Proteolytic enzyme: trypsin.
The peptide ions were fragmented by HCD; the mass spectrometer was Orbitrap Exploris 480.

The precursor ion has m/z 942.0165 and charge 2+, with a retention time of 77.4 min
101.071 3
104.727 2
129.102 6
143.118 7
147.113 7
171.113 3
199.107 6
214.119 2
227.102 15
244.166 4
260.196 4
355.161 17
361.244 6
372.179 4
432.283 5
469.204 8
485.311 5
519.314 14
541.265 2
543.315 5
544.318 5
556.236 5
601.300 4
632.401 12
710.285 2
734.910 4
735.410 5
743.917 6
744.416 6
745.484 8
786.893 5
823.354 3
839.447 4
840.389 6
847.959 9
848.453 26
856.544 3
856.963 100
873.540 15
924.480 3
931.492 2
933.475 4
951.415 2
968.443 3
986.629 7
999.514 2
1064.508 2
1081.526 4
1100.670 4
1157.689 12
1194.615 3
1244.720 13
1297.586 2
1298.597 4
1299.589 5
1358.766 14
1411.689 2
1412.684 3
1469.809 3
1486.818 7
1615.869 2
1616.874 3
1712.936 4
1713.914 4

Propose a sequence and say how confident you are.
AVPEQNSGNIQILSATLK (prob. 99%)

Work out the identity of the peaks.
856.963 -> y16++ | 848.453 -> y16-NH3++ | 355.161 -> internal PEQ | 873.540 -> y8 | 227.102 -> internal PE | 519.314 -> y5 | 1358.766 -> y13 | 1244.720 -> y12 | 632.401 -> y6 | 1157.689 -> y11 | 847.959 -> y16-H2O++ | 469.204 -> internal PEQN | 745.484 -> y7 | 147.113 -> y1 | 143.118 -> a2 | 1486.818 -> y14 | 986.629 -> y9 | 361.244 -> y3 | 199.107 -> internal PE-CO | 744.416 -> y14++ M+1 | 743.917 -> y14++ | 129.102 -> y1-H2O | 735.410 -> y14-NH3++ | 556.236 -> internal PEQNS | 432.283 -> y4 | 260.196 -> y2 | 1100.670 -> y10 | 734.910 -> y14-H2O++ | 1712.936 -> y16 | 171.113 -> b2 | 1469.809 -> y14-NH3 | 1616.874 -> y15 M+1 | 101.071 -> imm Q | 1615.869 -> y15